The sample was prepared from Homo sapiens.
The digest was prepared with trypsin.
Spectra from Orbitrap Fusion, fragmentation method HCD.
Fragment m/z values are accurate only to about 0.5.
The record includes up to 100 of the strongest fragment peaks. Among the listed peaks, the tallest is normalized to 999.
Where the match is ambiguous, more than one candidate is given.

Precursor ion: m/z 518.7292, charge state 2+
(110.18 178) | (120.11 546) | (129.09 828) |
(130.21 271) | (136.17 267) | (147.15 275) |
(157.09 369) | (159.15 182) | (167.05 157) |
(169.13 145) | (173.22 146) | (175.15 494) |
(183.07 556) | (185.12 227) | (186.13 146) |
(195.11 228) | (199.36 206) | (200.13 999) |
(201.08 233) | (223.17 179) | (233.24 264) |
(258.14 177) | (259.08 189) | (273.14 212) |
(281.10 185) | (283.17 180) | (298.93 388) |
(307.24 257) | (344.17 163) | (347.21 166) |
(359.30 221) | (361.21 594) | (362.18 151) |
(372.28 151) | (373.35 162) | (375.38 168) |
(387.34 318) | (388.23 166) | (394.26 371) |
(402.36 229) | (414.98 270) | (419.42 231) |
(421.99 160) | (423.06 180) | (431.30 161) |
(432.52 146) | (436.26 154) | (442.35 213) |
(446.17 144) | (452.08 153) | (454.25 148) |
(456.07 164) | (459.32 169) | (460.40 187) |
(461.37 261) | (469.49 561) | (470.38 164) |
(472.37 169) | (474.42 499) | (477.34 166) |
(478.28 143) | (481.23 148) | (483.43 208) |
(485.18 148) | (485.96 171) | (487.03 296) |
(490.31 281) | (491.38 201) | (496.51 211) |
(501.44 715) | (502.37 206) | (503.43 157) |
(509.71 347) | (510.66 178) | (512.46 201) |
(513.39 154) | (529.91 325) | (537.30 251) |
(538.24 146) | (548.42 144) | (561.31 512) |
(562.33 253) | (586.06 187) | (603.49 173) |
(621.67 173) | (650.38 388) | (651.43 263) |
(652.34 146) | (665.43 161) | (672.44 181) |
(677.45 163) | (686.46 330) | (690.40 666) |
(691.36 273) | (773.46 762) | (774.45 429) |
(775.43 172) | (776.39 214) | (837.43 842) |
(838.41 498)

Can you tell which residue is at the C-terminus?
Arginine, symbol R.

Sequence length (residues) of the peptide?
It contains 8 residues.

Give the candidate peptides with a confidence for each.
AQM[+15.9949]EAEWR
Confidence: 0.99

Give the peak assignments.
175.15 (y1), 361.21 (y2), 490.31 (y3), 561.31 (y4), 690.40 (y5), 837.43 (y6), 483.43 (y7++), 200.13 (b2), 347.21 (b3), 157.09 (y1-H2O), 344.17 (y2-NH3), 183.07 (b2-NH3), 509.71 (precursor-H2O++), 159.15 (immonium W), 362.18 (y2 isotope), 562.33 (y4 isotope), 691.36 (y5 isotope), 838.41 (y6 isotope)

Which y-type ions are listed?
y1, y2, y3, y4, y5, y6 and y7.

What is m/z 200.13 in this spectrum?
m/z 200.13 is labelled b2, which refers to the first 2 residues (AQ), charge 1+.

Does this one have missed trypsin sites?
No.